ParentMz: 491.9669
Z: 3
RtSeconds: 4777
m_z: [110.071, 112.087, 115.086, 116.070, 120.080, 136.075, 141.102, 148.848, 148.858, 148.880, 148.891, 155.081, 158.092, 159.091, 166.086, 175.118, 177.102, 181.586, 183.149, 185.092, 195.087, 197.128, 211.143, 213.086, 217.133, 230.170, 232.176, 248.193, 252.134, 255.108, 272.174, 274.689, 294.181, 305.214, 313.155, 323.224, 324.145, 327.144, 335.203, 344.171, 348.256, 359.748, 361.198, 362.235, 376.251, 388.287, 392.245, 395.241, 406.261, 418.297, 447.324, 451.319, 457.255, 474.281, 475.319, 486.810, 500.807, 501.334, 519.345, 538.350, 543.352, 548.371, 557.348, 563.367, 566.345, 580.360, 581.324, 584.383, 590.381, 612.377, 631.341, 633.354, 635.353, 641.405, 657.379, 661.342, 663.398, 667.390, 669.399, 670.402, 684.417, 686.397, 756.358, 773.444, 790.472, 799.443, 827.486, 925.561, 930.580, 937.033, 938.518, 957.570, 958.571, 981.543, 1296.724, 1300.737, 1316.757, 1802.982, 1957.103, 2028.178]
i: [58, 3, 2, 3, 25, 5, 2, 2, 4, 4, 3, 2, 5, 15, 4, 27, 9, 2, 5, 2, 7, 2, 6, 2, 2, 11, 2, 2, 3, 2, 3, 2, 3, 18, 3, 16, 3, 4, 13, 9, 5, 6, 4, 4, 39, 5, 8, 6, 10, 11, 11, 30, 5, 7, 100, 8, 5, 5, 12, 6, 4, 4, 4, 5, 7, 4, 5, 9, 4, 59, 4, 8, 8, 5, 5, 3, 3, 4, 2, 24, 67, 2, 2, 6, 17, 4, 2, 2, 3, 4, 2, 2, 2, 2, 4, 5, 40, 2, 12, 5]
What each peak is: 175.118 [y1]; 361.198 [y2]; 474.281 [y3]; 684.417 [y5]; 799.443 [y6]; 406.261 [b1]; 519.345 [b2]; 790.472 [b4]; 500.807 [b6++]; 557.348 [b7++]; 158.092 [y1-NH3]; 344.171 [y2-NH3]; 457.255 [y3-NH3]; 667.390 [y5-NH3]; 938.518 [y7-NH3]; 501.334 [b2-H2O]; 773.444 [b4-NH3]; 112.087 [imm(R-NH3)]; 159.091 [imm(W)]; 305.214 [tag ion]
Top candidate: (+304.21)-TIRDPILWR (firm)
Modifications: a TMTpro tag on the N-terminus | Bond coverage: 7 of 8 | Organism: Mus musculus | Stretches of unproven order: P5-I6

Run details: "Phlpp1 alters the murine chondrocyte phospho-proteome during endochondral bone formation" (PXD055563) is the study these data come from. organism=Mus musculus. Conditions of this sample: material: chondrocytes; extract: total protein (unenriched); fraction: 11. Proteins were subjected to digestion with trypsin. Instrument used: Orbitrap Fusion Lumos.